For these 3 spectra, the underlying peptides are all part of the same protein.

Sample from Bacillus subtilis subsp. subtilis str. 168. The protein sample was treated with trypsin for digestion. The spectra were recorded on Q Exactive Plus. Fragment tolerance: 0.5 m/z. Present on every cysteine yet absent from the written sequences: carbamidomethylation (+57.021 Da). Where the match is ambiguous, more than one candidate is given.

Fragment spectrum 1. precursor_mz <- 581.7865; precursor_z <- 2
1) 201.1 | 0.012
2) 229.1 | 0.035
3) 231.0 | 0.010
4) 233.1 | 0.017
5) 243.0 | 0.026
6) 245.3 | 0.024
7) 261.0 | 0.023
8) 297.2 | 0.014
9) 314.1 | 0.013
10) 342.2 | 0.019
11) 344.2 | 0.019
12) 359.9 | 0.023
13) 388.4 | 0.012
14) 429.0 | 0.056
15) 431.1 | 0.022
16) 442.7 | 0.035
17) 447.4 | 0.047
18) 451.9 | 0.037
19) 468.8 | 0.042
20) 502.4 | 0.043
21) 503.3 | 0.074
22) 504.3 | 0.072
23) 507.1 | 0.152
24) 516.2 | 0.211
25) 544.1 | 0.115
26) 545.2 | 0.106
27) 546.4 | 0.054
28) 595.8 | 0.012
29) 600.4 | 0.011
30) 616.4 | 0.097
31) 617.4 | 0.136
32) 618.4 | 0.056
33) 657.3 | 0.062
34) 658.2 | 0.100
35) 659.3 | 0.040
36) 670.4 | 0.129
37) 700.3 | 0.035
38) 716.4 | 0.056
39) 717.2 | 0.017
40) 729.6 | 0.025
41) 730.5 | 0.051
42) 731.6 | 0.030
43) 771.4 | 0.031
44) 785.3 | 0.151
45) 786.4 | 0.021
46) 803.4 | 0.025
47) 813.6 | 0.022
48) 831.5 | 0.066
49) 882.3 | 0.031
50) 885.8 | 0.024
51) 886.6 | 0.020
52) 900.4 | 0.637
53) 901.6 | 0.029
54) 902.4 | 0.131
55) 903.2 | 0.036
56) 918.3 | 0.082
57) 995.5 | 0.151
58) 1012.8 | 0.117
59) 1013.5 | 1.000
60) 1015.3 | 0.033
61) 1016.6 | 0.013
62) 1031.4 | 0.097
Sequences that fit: {"EMADKLDDLL": "confident"}
Peak labels:
ion	m/z
y_2	245.3
y_6	716.4
y_7	831.5
y_8	902.4
y_8(2+)	451.9
b_2	261.0
b_7	803.4
b_8	918.3
b_9	1031.4
b_9(2+)	516.2
b_2-18	243.0
b_4-18	429.0
b_6-18	670.4
b_7-18	785.3
b_8-18	900.4
b_9-18	1013.5

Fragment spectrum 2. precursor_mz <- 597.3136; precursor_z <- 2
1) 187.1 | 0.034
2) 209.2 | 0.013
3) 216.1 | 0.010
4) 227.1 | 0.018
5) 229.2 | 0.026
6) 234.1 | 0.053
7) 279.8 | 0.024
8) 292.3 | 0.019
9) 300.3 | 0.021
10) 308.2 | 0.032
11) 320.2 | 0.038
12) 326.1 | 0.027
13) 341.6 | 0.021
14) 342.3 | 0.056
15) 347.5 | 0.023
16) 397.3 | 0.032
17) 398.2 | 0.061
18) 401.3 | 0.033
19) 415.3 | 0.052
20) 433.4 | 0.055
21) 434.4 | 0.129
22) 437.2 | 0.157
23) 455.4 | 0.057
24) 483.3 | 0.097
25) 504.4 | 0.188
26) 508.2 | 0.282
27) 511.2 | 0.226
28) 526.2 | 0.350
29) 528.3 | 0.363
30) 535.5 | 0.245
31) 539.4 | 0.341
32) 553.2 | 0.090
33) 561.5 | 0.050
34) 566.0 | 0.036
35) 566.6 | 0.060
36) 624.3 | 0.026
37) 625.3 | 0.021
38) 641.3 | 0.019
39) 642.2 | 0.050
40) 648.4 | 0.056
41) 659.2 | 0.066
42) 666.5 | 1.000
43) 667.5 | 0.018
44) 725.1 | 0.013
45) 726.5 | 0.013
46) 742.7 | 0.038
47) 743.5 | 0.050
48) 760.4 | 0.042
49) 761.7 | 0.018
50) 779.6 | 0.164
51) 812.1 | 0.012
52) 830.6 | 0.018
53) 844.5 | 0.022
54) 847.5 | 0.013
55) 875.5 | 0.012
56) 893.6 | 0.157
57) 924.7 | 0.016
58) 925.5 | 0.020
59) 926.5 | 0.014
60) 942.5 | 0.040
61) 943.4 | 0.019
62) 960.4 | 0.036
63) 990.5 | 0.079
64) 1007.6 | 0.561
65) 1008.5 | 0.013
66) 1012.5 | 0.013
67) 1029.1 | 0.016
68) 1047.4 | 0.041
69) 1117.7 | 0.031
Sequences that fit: {"SVNNIMTSLSK": "confident"}
Peak labels:
ion	m/z
y_2	234.1
y_4	434.4
y_5	535.5
y_6	666.5
y_7	779.6
y_8	893.6
y_9	1007.6
y_9(2+)	504.4
b_2	187.1
b_4	415.3
b_5	528.3
b_7	760.4
b_9	960.4
b_10	1047.4
y_6-18	648.4
y_9-17	990.5
b_4-18	397.3
b_4-17	398.2
b_5-17	511.2
b_6-17	642.2
b_7-17	743.5
b_9-18	942.5
y_6 iso1	667.5
y_9 iso1	1008.5

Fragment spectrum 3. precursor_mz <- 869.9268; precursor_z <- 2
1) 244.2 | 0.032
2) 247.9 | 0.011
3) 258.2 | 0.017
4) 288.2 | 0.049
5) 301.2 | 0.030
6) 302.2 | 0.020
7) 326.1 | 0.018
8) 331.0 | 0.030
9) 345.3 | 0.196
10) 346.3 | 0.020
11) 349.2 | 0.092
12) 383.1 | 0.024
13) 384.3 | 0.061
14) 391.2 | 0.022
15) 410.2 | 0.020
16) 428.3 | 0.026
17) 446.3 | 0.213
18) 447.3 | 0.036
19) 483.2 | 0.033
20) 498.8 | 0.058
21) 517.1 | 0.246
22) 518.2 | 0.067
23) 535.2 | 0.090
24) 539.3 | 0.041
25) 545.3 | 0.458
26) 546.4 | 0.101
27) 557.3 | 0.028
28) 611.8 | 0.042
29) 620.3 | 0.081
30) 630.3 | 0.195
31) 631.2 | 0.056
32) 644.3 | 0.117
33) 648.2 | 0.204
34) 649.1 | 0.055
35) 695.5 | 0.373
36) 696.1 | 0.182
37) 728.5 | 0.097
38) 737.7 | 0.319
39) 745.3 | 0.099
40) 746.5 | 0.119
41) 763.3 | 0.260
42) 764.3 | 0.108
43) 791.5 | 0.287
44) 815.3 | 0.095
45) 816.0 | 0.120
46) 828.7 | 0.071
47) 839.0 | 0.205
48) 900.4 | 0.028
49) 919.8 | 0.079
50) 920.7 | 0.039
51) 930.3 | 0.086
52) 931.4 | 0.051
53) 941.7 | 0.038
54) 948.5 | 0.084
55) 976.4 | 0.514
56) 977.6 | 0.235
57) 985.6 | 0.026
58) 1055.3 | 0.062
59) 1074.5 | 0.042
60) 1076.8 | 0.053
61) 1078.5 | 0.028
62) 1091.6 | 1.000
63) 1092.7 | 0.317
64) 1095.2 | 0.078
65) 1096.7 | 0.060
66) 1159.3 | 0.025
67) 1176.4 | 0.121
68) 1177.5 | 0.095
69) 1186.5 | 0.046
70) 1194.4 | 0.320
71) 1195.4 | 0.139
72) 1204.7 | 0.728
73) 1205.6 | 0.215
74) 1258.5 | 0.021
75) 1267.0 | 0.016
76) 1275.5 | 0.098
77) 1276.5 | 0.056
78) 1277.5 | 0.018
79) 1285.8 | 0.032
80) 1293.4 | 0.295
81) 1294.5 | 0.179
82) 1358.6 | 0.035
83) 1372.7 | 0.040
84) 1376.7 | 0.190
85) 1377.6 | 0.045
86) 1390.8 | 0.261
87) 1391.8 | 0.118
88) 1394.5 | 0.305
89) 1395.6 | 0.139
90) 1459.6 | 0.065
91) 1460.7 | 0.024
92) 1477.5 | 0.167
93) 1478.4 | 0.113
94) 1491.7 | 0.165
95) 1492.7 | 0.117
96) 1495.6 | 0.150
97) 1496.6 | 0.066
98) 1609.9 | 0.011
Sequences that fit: {"SCTWLDGQFVVTTPK": "confident"}
Peak labels:
ion	m/z
y_2	244.2
y_3	345.3
y_4	446.3
y_5	545.3
y_6	644.3
y_7	791.5
y_9	976.4
y_10	1091.6
y_11	1204.7
y_12	1390.8
y_12(2+)	696.1
y_13	1491.7
y_13(2+)	746.5
b_3	349.2
b_4	535.2
b_5	648.2
b_6	763.3
b_8	948.5
b_10	1194.4
b_11	1293.4
b_12	1394.5
b_13	1495.6
y_4-18	428.3
y_10-17	1074.5
y_12-18	1372.7
y_13-18(2+)	737.7
b_3-18	331.0
b_4-18	517.1
b_5-18	630.3
b_6-18	745.3
b_8-18	930.3
b_9-17	1078.5
b_10-18	1176.4
b_11-18	1275.5
b_12-18	1376.7
b_13-18	1477.5
a_5	620.3
y_4 iso1	447.3
b_4-18 iso1	518.2
y_5 iso1	546.4
b_5-18 iso1	631.2
b_5 iso1	649.1
b_6 iso1	764.3
y_9 iso1	977.6
y_10 iso1	1092.7
b_10 iso1	1195.4
y_11 iso1	1205.6
b_11 iso1	1294.5
y_12 iso1	1391.8
b_12 iso1	1395.6
b_13-18 iso1	1478.4
y_13 iso1	1492.7
b_13 iso1	1496.6

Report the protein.
ICEBs1 integrase (int, P96629).

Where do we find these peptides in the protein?
SVNNIMTSLSK (127-137), SCTWLDGQFVVTTPK (225-239), EMADKLDDLL (359-368).

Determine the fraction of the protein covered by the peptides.
Residue count: 36 covered of 368 total (10%).